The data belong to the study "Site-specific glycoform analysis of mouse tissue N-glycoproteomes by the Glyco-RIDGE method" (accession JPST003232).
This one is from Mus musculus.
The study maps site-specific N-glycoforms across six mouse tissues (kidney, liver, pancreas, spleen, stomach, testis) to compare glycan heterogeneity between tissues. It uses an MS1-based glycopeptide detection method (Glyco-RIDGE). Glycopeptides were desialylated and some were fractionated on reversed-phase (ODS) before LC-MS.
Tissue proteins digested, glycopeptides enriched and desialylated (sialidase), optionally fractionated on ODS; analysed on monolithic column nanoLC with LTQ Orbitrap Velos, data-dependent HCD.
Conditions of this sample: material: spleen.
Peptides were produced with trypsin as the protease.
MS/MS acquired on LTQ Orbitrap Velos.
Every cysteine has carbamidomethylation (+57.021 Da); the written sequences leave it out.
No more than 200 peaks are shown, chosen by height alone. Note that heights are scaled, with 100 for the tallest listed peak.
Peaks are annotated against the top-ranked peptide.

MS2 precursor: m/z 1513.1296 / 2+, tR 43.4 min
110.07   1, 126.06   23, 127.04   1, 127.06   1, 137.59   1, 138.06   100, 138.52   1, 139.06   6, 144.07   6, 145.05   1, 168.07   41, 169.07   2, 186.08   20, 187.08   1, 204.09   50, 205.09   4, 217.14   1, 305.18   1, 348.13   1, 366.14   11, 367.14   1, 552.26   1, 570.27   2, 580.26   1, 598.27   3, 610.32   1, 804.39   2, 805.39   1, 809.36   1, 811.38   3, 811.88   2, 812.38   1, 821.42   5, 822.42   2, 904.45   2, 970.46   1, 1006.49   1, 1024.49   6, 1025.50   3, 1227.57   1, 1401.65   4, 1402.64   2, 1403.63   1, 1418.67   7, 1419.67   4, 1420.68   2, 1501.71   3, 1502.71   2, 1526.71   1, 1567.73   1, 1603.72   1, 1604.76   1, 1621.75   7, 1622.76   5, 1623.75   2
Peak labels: no assignments
ID: none found